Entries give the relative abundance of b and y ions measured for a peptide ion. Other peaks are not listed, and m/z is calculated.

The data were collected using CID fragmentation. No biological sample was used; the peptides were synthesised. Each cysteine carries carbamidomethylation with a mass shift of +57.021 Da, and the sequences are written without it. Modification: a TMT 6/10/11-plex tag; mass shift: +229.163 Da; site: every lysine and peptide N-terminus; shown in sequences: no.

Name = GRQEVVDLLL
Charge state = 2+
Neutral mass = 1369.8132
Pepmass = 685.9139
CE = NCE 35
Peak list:
- 245.186[1] [y(2)]
- 400.235[3] [b(5)++]
- 449.769[4] [b(6)++]
- 507.283[86] [b(7)++]
- 542.822[4] [y(9)++]
- 563.825[72] [b(8)++]
- 571.351[1] [b(3)]
- 620.367[100] [b(9)++]
- 671.434[1] [y(6)]
- 700.394[2] [b(4)]
- 799.462[2] [b(5)]
- 898.531[3] [b(6)]
- 1013.558[4] [b(7)]
- 1126.642[5] [b(8)]
//

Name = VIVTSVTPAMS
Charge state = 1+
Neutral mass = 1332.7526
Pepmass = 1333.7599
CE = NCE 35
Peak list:
- 442.323[13] [b(2)]
- 541.391[19] [b(3)]
- 642.439[19] [b(4)]
- 729.471[23] [b(5)]
- 828.539[32] [b(6)]
- 929.587[100] [b(7)]
- 1097.677[22] [b(9)]
- 1228.717[29] [b(10)]
//

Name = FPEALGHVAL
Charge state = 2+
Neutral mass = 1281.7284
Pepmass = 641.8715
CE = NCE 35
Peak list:
- 377.239[2] [b(1)]
- 439.266[1] [y(4)]
- 491.271[96] [b(7)++]
- 496.288[2] [y(5)]
- 540.806[100] [b(8)++]
- 576.324[90] [b(9)++]
- 603.334[3] [b(3)]
- 609.372[3] [y(6)]
- 674.371[2] [b(4)]
- 680.409[1] [y(7)]
- 787.455[7] [b(5)]
- 844.477[14] [b(6)]
- 906.504[2] [y(9)]
- 981.536[3] [b(7)]
//

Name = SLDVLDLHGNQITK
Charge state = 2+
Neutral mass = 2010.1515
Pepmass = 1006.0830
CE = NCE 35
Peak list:
- 317.202[3] [b(1)]
- 376.276[9] [y(1)]
- 430.286[3] [b(2)]
- 477.323[14] [y(2)]
- 545.313[57] [b(3)]
- 570.340[2] [y(8)++]
- 590.407[6] [y(3)]
- 644.382[16] [b(4)]
- 684.396[1] [y(10)++]
- 711.383[3] [b(11)++]
- 718.466[4] [y(4)]
- 733.930[3] [y(11)++]
- 757.466[15] [b(5)]
- 767.925[2] [b(12)++]
- 791.444[2] [y(12)++]
- 832.509[8] [y(5)]
- 847.986[9] [y(13)++]
- 872.493[100] [b(6)]
- 889.530[53] [y(6)]
- 985.577[30] [b(7)]
- 1026.589[32] [y(7)]
- 1122.636[22] [b(8)]
- 1139.673[63] [y(8)]
- 1179.657[4] [b(9)]
- 1254.700[16] [y(9)]
- 1293.700[6] [b(10)]
- 1367.784[13] [y(10)]
- 1421.759[5] [b(11)]
- 1466.853[23] [y(11)]
- 1534.843[7] [b(12)]
- 1581.880[4] [y(12)]
- 1635.890[2] [b(13)]
- 1694.964[1] [y(13)]
//